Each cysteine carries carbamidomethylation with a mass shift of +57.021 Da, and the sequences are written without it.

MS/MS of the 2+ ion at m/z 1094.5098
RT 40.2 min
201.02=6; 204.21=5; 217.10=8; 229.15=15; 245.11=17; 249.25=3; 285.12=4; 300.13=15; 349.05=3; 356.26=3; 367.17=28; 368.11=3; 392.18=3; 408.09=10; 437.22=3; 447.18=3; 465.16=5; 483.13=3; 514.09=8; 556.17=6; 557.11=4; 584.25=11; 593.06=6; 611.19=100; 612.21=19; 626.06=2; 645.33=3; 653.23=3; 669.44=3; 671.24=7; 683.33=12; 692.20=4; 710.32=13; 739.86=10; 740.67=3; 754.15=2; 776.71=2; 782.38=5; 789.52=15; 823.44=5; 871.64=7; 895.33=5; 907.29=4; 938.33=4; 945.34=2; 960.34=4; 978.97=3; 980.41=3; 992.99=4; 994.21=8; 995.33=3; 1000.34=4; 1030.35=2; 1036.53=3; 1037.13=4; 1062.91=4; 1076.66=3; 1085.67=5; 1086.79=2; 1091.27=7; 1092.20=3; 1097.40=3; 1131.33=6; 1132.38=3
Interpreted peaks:
m/z 204.21: y2
m/z 367.17: y3
m/z 611.19: y5
m/z 710.32: y6
m/z 823.44: y7
m/z 980.41: y16^2
m/z 229.15: b2
m/z 300.13: b3
m/z 447.18: b4
m/z 584.25: b5
m/z 671.24: b6
m/z 683.33: b11^2
m/z 739.86: b12^2
m/z 789.52: b13^2
m/z 653.23: b6-H2O
m/z 201.02: a2
m/z 556.17: a5
m/z 368.11: y3 iso1
m/z 612.21: y5 iso1
Rank 1: DIAFHSMCEHHLVPFYGK - 0.99
PTMs: only the fixed ones
Chemical formula: C100H142N26O26S2
Precursor mass error: +0.9 ppm
Explained intensity: 58%
Bonds covered: 10 of 17
Protein: GTP cyclohydrolase 1 (folE, P19465)
Location: 71-88

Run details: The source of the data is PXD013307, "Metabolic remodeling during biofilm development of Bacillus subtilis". The sample derives from Bacillus subtilis subsp. subtilis NCIB 3610 = ATCC 6051 = DSM 10. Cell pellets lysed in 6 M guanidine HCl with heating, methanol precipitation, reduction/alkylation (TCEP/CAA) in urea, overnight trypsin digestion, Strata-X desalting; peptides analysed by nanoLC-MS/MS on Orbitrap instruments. Experimental condition: strain: NCIB 3610; material: pellicle biofilm cells; time: 32 h. Digestion of the proteins employed trypsin. The experiment used HCD for fragmentation. Fragment m/z values are accurate only to about 0.5.